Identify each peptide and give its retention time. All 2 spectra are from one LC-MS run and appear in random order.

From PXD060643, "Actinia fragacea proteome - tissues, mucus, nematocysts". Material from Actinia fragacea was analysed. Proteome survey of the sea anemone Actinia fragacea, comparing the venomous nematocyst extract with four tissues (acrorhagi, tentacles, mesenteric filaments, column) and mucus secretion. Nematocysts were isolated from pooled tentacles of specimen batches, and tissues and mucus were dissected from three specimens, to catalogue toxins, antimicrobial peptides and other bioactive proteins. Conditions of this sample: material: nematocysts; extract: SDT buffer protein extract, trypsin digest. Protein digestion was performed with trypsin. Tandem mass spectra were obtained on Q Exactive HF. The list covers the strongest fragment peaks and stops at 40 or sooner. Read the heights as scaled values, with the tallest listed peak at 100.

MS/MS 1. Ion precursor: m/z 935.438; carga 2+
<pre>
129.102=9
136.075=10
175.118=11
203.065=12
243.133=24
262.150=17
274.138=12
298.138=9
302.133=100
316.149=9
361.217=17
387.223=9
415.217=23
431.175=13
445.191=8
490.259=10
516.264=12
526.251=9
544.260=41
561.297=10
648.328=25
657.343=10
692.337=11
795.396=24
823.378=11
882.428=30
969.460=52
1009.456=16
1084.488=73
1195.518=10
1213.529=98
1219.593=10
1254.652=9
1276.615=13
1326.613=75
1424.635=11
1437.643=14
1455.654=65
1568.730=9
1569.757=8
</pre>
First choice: SDVIELEDSSFSAEVSR
Chance of being right: 99%
Fragment ions: {"175.12": "y1", "203.07": "b2", "243.13": "internal-IE", "262.15": "y2", "274.14": "a3", "298.14": "internal-EVS-18", "302.13": "b3", "316.15": "internal-EVS", "361.22": "y3", "387.22": "a4", "415.22": "b4", "445.19": "internal-LEDS", "490.26": "y4", "516.26": "a5", "526.25": "b5-18", "544.26": "b5", "561.30": "y5", "648.33": "y6", "657.34": "b6", "795.40": "y7", "882.43": "y8", "969.46": "y9", "1084.49": "y10", "1195.52": "y11-18", "1213.53": "y11", "1326.61": "y12", "1437.64": "y13-18", "1455.65": "y13", "1568.73": "y14"}
RT: 60.5 min

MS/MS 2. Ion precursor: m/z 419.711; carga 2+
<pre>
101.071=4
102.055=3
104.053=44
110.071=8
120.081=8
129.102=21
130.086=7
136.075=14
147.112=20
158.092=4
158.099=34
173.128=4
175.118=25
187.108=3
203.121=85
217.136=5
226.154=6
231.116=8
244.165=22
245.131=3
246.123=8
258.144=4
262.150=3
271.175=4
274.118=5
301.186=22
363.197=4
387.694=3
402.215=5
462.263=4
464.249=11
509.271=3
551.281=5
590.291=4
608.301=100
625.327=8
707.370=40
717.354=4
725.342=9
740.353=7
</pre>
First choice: MVGSYGPK
Chance of being right: 99%
Fragment ions: {"104.05": "Imm-M", "129.10": "y1-18", "130.09": "y1-17", "136.08": "Imm-Y", "147.11": "y1", "203.12": "a2", "226.15": "y2-18", "231.12": "b2", "244.17": "y2", "301.19": "y3", "464.25": "y4", "551.28": "y5", "590.29": "y6-18", "608.30": "y6", "707.37": "y7"}
RT: 17.3 min